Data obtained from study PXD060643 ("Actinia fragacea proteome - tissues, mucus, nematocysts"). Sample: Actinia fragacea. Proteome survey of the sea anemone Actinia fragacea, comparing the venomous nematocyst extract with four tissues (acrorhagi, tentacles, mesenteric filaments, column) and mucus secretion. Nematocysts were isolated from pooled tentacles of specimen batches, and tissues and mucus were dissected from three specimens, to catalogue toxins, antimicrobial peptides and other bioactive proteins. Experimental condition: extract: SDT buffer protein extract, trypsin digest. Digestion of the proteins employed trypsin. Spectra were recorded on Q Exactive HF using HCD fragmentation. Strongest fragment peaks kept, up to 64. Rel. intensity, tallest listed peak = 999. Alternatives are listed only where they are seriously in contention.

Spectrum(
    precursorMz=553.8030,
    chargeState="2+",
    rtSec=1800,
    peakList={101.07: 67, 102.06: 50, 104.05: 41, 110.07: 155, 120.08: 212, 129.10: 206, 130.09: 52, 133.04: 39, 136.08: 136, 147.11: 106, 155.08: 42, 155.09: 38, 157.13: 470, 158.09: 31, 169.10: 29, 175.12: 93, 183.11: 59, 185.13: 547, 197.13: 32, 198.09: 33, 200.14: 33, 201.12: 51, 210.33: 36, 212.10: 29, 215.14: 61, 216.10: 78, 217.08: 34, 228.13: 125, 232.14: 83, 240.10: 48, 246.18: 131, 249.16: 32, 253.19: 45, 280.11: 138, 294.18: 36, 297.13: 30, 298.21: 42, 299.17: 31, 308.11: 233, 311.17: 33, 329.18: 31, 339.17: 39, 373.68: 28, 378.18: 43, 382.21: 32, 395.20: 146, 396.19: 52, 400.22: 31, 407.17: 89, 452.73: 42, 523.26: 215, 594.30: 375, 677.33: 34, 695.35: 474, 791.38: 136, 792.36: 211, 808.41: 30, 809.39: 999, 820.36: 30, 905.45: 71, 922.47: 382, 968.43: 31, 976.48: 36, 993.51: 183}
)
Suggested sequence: LAINTAQYGR
Probability correct: 99%
Calculated monoisotopic mass: 1105.5880 Da | Error: +3.1 ppm | Bond coverage: 9 of 9 | From protein: Protein DD3-3-like (LOC116291290, A0A6P8HH88) | Position in protein: 426-435 | Precursor neutral mass: 1105.591 Da
Identified fragments: 175.12: y1, 232.14: y2, 395.20: y3, 523.26: y4, 594.30: y5, 695.35: y6, 809.39: y7, 922.47: y8, 993.51: y9, 185.13: b2, 298.21: b3, 158.09: y1-17, 378.18: y3-17, 677.33: y6-18, 339.17: y6-18^2, 791.38: y7-18, 792.36: y7-17, 396.19: y7-18^2, 905.45: y8-17, 452.73: y8-18^2, 976.48: y9-17, 157.13: a2, 198.09: int. NT-18, 200.14: int. IN-28, 216.10: int. NT, 228.13: int. IN, 299.17: int. AIN, 311.17: int. INT-18, 329.18: int. INT, 400.22: int. AINT, 101.07: immonium Q, 136.08: immonium Y